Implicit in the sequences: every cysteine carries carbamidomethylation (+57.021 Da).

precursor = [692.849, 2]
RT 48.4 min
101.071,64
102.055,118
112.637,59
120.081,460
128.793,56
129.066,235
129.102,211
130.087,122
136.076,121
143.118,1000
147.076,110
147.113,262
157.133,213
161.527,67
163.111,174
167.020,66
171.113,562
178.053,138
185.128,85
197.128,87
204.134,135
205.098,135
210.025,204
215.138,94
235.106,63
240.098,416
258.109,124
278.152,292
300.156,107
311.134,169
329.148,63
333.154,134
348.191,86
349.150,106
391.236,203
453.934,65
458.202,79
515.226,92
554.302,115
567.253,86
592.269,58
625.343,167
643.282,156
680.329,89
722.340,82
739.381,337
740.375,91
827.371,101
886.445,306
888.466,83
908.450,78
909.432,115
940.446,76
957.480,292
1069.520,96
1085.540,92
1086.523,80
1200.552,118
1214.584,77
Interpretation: AVEQAFNAYIMK
Estimated confidence: almost certain
Theoretical neutral mass: 1383.6857 Da
Bond coverage: 10 of 11
Precursor neutral mass: 1383.683 Da
Peak assignments:
mz,ion
101.071,immonium Q
102.055,immonium E
120.081,immonium F
129.102,y(1)-H2O
130.087,y(1)-NH3
136.076,immonium Y
143.118,a(2)
147.113,y(1)
171.113,b(2)
235.106,internal AY
240.098,internal EQ-H2O
258.109,internal EQ
278.152,y(2)
300.156,b(3)
333.154,internal AFN
348.191,internal AYI
349.150,internal NAY
391.236,y(3)
554.302,y(4)
625.343,y(5)
739.381,y(6)
886.445,y(7)
940.446,y(8)-NH3
957.480,y(8)
1085.540,y(9)
1214.584,y(10)

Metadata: Digestion enzyme: trypsin. Mass spectrometer Q Exactive, fragmentation HCD.